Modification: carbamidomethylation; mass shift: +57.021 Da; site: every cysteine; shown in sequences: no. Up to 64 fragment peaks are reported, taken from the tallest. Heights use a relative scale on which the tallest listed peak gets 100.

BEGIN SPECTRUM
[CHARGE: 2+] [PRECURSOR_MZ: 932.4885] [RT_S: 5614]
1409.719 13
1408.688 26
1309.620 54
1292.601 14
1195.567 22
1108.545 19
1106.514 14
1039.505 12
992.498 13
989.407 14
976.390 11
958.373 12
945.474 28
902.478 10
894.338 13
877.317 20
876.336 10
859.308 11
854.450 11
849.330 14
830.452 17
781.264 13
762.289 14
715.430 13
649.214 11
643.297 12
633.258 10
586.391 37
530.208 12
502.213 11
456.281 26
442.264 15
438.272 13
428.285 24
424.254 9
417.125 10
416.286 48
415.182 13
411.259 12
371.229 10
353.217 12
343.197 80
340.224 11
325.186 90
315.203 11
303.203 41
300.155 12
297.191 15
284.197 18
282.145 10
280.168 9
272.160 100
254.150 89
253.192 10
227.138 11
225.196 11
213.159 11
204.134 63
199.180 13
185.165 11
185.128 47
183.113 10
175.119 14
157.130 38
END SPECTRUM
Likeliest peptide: ALSALVNSYDDEGLLVGK 0.99
Error: -0.1 ppm; Share of listed intensity explained: 68%; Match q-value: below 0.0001; Protein match: Transglutaminase-like domain-containing protein (g.37960, A0A1B6ERA5); Neutral mass: 1862.962 Da; Stretches of unproven order: A1-L2, G13-L14, G17-K18
Fragment annotation: 204.13: y2 +GK, 303.20: y3 +V, 416.29: y4 +L, 586.39: y6 +GL, 715.43: y7 +E, 830.45: y8 +D, 945.47: y9 +D, 1108.55: y10 +Y, 1195.57: y11 +S, 1309.62: y12 +N, 1408.69: y13 +V, 185.13: b2 +AL, 272.16: b3 +S, 343.20: b4 +A, 456.28: b5 +L, 1292.60: y12-17, 254.15: b3-18, 325.19: b4-18, 438.27: b5-18, 315.20: a4, 428.29: a5, 185.17: int LV-28, 213.16: int LV, 282.15: int EGL-18, 284.20: int ALV, 300.16: int EGL, 371.23: int SALV, 415.18: int DEGL, 417.13: int DDEG

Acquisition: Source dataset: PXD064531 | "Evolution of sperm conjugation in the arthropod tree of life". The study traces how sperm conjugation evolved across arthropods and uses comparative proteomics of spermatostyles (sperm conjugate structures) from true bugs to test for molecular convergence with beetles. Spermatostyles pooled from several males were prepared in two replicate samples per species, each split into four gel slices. Recorded for this sample: organism: Cuerna striata; material: spermatostyles (pooled from several males); extract: SDS-PAGE gel slice, in-gel tryptic digest; fraction: gel slice 2. Protein cleavage by trypsin. Instrument for these spectra: Orbitrap Fusion Lumos.